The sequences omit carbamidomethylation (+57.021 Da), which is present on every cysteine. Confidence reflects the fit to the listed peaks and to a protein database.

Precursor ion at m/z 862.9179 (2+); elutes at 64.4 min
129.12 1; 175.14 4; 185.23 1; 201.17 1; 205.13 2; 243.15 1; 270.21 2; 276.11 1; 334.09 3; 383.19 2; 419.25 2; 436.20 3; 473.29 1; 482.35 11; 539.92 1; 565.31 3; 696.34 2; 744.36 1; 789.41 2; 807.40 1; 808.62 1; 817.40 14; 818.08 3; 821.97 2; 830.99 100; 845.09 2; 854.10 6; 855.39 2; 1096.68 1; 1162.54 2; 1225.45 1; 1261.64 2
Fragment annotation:
- y1, 175.14
- y3, 436.20
- y4, 565.31
- y6, 807.40
- y7^2, 482.35
- b2, 205.13
- b3, 334.09
- b7-18, 744.36
- precursor-18^2, 854.10
Sequence: M(ox)GEIVTDRLEENFR (0.99)
Calculated monoisotopic mass: 1723.8199 Da | Mass error: +0.8 ppm | Share of listed intensity explained: 19% | Bond coverage: 7 of 13 | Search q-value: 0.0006 | Precursor neutral mass: 1723.821 Da | Order not fixed by the main ion series: M1-G2, I4-D7, L9-E10, N12-F13

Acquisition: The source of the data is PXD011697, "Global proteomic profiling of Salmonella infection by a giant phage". Material from Salmonella phage SPN3US was analysed. Experimental condition: material: cells; medium: M9CA medium with glucose. The sample was digested using trypsin. Instrument = Orbitrap Fusion Lumos. Fragment m/z values are accurate only to about 0.5.